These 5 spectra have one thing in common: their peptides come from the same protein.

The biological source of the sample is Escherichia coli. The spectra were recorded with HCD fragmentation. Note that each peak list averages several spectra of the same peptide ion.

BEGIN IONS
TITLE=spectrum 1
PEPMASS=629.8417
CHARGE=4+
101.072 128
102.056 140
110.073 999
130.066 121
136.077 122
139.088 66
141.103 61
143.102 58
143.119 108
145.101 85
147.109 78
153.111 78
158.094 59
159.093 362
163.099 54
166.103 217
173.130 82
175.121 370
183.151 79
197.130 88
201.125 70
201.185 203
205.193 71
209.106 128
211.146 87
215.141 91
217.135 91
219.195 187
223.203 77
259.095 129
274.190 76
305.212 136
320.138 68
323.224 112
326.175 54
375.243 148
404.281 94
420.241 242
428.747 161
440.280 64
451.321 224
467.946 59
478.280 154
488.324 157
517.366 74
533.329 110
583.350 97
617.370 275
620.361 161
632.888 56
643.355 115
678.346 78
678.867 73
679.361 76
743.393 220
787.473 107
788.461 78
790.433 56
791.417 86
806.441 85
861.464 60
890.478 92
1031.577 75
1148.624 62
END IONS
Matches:
  (+304.21)-DLSWITQHAEPFGIEITVR - 99%
Assigned peaks: 175.12 [y1]; 274.19 [y2]; 375.24 [y3]; 488.32 [y4]; 617.37 [y5]; 787.47 [y7]; 420.24 [b1]; 533.33 [b2]; 620.36 [b3]; 806.44 [b4]; 1148.62 [b7]; 643.36 [b8++]; 678.87 [b9++]; 743.39 [b10++]; 158.09 [y1-NH3]; 173.13 [internal-LS-CO]; 197.13 [internal-IT-H2O]; 201.13 [internal-LS]; 209.11 [internal-HA]; 215.14 [internal-IT]; 101.07 [imm. Q]; 102.06 [imm. E]; 110.07 [imm. H]; 159.09 [imm. W]; 305.21 [intact tag]; 679.36 [b9++ isotope]

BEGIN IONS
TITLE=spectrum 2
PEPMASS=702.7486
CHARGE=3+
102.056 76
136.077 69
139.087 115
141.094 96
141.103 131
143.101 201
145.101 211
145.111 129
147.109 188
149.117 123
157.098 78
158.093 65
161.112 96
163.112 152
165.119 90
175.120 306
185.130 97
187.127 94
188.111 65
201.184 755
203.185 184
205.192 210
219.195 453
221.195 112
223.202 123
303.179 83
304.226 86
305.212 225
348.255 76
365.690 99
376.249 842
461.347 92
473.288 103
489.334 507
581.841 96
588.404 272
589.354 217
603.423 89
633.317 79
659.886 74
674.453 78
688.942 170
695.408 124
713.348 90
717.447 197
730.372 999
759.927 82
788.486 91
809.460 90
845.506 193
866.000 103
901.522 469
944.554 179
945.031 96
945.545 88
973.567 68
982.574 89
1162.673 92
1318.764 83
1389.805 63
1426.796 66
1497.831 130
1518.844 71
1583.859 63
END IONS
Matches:
  (+304.21)-ALVEAGVK(+304.21)PC(+57.02)GLGAR - 99%
Assigned peaks: 175.12 [y1]; 303.18 [y3]; 473.29 [y5]; 633.32 [y6]; 730.37 [y7]; 365.69 [y7++]; 1162.67 [y8]; 581.84 [y8++]; 1318.76 [y10]; 659.89 [y10++]; 1389.81 [y11]; 695.41 [y11++]; 1518.84 [y12]; 759.93 [y12++]; 809.46 [y13++]; 866.00 [y14++]; 376.25 [b1]; 489.33 [b2]; 588.40 [b3]; 717.45 [b4]; 788.49 [b5]; 845.51 [b6]; 688.94 [b8++]; 158.09 [y1-NH3]; 713.35 [y7-NH3]; 348.26 [a1]; 461.35 [a2]; 157.10 [internal-GV]; 102.06 [imm. E]; 305.21 [intact tag]

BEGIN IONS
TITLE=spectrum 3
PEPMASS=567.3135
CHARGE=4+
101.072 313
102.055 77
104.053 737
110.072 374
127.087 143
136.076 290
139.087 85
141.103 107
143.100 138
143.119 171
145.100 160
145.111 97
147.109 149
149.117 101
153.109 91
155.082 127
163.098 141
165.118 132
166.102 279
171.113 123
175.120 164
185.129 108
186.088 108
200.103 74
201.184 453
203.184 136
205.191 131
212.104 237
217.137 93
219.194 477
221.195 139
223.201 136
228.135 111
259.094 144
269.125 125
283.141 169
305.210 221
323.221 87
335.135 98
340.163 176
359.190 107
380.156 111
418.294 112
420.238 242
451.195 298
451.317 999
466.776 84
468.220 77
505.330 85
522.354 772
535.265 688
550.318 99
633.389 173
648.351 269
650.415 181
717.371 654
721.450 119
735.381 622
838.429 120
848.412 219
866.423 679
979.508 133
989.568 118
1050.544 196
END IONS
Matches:
  (+304.21)-DDLSMIAVQGPNAQAK(+304.21) - 99%
Assigned peaks: 451.32 [y1]; 522.35 [y2]; 650.42 [y3]; 721.45 [y4]; 466.78 [y6++]; 989.57 [y7]; 420.24 [b1]; 535.27 [b2]; 648.35 [b3]; 735.38 [b4]; 866.42 [b5]; 979.51 [b6]; 1050.54 [b7]; 505.33 [y2-NH3]; 633.39 [y3-NH3]; 717.37 [b4-H2O]; 848.41 [b5-H2O]; 838.43 [a5]; 127.09 [internal-GP-CO]; 143.12 [internal-AV-CO]; 155.08 [internal-GP]; 171.11 [internal-AV]; 185.13 [internal-IA]; 186.09 [internal-QG]; 200.10 [internal-AQ]; 212.10 [internal-PN]; 228.14 [internal-VQ]; 269.13 [internal-GPN]; 283.14 [internal-QGP]; 340.16 [internal-GPNA]; 101.07 [imm. Q]; 104.05 [imm. M]; 305.21 [intact tag]

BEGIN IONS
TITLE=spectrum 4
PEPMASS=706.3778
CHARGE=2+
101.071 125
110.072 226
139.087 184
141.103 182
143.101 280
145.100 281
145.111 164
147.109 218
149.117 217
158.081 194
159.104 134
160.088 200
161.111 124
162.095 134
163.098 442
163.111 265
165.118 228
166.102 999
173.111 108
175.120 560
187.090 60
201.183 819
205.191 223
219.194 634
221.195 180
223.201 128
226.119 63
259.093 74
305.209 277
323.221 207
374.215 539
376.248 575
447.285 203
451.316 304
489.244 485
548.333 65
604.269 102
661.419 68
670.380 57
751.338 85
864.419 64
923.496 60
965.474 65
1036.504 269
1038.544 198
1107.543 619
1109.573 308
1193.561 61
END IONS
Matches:
  (+304.21)-AATLFN(+0.98)DAQR - 99%
Assigned peaks: 175.12 [y1]; 374.22 [y3]; 489.24 [y4]; 604.27 [y5]; 751.34 [y6]; 864.42 [y7]; 965.47 [y8]; 1036.50 [y9]; 376.25 [b1]; 447.29 [b2]; 548.33 [b3]; 661.42 [b4]; 923.50 [b6]; 1038.54 [b7]; 1109.57 [b8]; 101.07 [imm. Q]; 305.21 [intact tag]

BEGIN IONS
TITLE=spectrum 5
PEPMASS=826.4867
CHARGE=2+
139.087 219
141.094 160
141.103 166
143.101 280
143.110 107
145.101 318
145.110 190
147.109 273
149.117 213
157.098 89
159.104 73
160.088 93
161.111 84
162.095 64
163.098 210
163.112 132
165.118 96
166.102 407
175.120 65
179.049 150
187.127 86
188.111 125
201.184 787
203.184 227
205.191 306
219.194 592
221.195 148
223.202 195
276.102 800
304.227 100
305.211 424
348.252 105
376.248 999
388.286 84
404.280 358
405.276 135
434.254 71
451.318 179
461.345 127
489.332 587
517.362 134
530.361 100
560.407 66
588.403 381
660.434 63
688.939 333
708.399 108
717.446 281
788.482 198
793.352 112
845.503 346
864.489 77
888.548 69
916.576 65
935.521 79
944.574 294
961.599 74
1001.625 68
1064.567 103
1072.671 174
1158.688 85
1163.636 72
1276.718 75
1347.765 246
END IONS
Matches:
  (+304.21)-ALVEAGVK(+304.21)PC(+57.02) - 99%
Assigned peaks: 179.05 [y1]; 276.10 [y2]; 708.40 [y3]; 864.49 [y5]; 935.52 [y6]; 1064.57 [y7]; 1163.64 [y8]; 1276.72 [y9]; 376.25 [b1]; 489.33 [b2]; 588.40 [b3]; 717.45 [b4]; 788.48 [b5]; 845.50 [b6]; 944.57 [b7]; 688.94 [b8++]; 348.25 [a1]; 461.35 [a2]; 560.41 [a3]; 916.58 [a7]; 660.43 [internal-AGVK(+304.21)]; 305.21 [intact tag]

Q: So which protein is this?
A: Aminomethyltransferase (gcvT, P27248).

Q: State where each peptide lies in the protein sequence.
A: DLSWITQHAEPFGIEITVR (121-139), DDLSMIAVQGPNAQAK (140-155), AATLFNDAQR (156-165), ALVEAGVKPC (210-219), ALVEAGVKPCGLGAR (210-224).

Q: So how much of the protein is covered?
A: 60 of 364 residues, which is 16%.